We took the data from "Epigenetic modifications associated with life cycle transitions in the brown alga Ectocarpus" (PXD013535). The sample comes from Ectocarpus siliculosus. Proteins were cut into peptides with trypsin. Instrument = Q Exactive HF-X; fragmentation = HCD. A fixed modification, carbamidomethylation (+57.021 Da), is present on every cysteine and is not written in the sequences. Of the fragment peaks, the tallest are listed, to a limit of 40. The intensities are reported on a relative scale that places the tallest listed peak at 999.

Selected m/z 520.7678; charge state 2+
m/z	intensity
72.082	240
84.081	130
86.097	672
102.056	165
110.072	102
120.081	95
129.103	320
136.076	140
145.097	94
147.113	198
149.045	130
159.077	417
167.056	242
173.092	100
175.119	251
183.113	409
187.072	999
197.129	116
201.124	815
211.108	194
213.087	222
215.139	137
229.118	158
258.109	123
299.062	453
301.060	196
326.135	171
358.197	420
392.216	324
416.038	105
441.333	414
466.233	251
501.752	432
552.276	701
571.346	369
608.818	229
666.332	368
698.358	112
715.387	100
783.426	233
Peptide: DAAPDPVVEK
Probability: 90%
Calculated monoisotopic mass: 1039.5186 Da | Intensity explained: 35% | Backbone bonds with an ion: 4 of 9 | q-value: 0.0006 | Source protein: Glucose-6-phosphate 1-dehydrogenase (G6PDH, D7FLD0) | Position in protein: 80-89 | Organism: Ectocarpus siliculosus | Observed mass: 1039.521 Da | Order not fixed by the main ion series: D1-A2, P4-D5, P6-E9
Peak labels: imm(V) 72.082, imm(K-NH3) 84.081, imm(E) 102.056, y1-H2O 129.103, y1 147.113, a2 159.077, b2 187.072, b3 258.109, y3-NH3 358.197, y7++ 392.216, y5 571.346, y7 783.426